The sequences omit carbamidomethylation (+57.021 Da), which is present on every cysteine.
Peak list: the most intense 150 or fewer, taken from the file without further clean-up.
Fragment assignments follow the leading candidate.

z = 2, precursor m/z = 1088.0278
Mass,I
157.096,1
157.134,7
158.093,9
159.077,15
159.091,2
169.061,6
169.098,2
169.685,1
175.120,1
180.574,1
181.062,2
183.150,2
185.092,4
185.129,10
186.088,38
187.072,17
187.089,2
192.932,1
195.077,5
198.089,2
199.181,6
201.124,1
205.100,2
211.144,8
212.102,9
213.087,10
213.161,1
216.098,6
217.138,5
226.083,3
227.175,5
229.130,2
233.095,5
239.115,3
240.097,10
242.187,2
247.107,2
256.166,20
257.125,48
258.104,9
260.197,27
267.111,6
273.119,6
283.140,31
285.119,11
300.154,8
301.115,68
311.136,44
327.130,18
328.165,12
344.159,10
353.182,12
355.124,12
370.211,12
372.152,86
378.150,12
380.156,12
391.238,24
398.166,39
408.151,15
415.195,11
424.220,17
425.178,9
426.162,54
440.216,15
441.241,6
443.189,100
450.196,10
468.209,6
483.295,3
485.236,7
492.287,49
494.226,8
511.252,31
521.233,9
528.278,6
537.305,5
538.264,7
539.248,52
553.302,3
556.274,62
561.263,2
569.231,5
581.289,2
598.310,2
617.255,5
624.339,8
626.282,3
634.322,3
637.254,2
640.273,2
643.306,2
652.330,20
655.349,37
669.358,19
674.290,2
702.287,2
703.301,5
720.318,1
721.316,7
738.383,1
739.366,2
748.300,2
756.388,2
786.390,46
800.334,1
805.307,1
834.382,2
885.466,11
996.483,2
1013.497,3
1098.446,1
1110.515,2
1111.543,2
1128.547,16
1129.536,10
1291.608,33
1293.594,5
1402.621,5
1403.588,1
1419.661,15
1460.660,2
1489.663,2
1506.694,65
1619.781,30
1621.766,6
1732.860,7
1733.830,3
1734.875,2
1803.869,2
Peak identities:
157.134 int. AL-CO
158.093 int. AN-CO
159.077 a2
169.061 b2-H2O
185.129 int. AL
186.088 int. AN
187.072 b2
187.089 int. AN iso1
198.089 int. SQ-H2O
199.181 int. LL-CO
201.124 int. LS
205.100 int. TM-CO
216.098 int. SQ
227.175 int. LL
233.095 int. TM
242.187 y2-H2O
256.166 int. AAL
257.125 int. ANA
260.197 y2
273.119 a3
301.115 b3
344.159 a4
355.124 b4-NH3
370.211 int. NAAL
372.152 b4
391.238 y3
415.195 a5
425.178 b5-H2O
426.162 b5-NH3
443.189 b5
492.287 y4
528.278 a6
538.264 b6-H2O
539.248 b6-NH3
556.274 b6
652.330 b7-NH3
655.349 y5
669.358 b7
738.383 b8-H2O
739.366 b8-NH3
756.388 b8
786.390 y6
885.466 y7
996.483 y8-NH3
1128.547 y9
1291.608 y10
1419.661 y11
1489.663 y12-NH3
1506.694 y12
1619.781 y13
1732.860 y14
Best candidate: DANAALLSQYS[Formyl]QVMYTMLK
Estimated confidence: good
Lower-ranked matches: none close
Chemical formula: C95H151N23O31S2
Share of listed intensity explained: 68%
Backbone bonds with an ion: 15 of 18
Protein: Uncharacterized protein (SMACR_05559, A0A8S8ZTV1)
Residues: 105-123
Order not fixed by the main ion series: D1-A2, S11-Q12, L18-K19

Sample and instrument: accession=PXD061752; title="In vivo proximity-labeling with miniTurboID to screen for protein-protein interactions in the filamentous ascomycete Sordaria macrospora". Derived from Sordaria macrospora. Sample conditions: material: mycelium, biotin affinity-enriched proteins; medium: Biomalt maize medium. Peptides were generated by digestion with trypsin. MS/MS acquired on Q Exactive HF. These are deconvoluted peaks, so an ion of higher charge, the precursor included, can appear at its 1+ m/z.